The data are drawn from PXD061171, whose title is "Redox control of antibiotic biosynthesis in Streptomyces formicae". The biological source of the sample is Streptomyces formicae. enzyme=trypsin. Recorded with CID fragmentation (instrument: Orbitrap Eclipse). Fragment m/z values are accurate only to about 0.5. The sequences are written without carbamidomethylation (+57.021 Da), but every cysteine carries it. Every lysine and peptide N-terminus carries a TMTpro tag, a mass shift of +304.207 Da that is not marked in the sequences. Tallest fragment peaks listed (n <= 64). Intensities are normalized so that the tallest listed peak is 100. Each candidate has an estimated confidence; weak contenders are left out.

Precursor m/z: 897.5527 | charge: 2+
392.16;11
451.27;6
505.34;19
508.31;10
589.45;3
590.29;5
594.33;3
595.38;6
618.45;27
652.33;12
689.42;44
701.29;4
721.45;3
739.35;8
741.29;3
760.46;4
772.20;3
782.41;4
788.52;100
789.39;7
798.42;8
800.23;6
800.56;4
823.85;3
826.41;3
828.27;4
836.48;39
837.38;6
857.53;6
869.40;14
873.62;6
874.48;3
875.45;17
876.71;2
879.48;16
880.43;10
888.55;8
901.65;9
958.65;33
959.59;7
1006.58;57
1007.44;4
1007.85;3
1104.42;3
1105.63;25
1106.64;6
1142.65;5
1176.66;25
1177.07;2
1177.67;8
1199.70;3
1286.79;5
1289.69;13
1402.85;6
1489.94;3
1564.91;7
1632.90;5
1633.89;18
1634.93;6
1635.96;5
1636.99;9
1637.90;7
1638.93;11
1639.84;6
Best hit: SLIAVIGPSGSGK
How sure: confident, 99%
Modified residues: only the fixed ones
Chemical formula: C68[13C]14H142N16[15N]4O23
Monoisotopic mass: 1793.0908 Da
Matched intensity: 73%
Bonds covered: 12 of 12
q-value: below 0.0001
From protein: ABC transporter ATP-binding protein (KY5_1710c, A0A291Q5C0)
Organism: Streptomyces formicae
Marked peaks:
392.16: b1
451.27: y1
505.34: b2
508.31: y2
595.38: y3
618.45: b3
652.33: y4
689.42: b4
721.45: y5-H2O
739.35: y5
760.46: a5
788.52: b5
789.39: b5 M+1
836.48: y6
837.38: y6 M+1
873.62: a6
875.45: y7-H2O
888.55: prec-H2O++
901.65: b6
958.65: b7
959.59: b7 M+1
1006.58: y8
1007.44: y8 M+1
1105.63: y9
1106.64: y9 M+1
1142.65: b9
1176.66: y10
1199.70: b10
1286.79: b11
1289.69: y11
1402.85: y12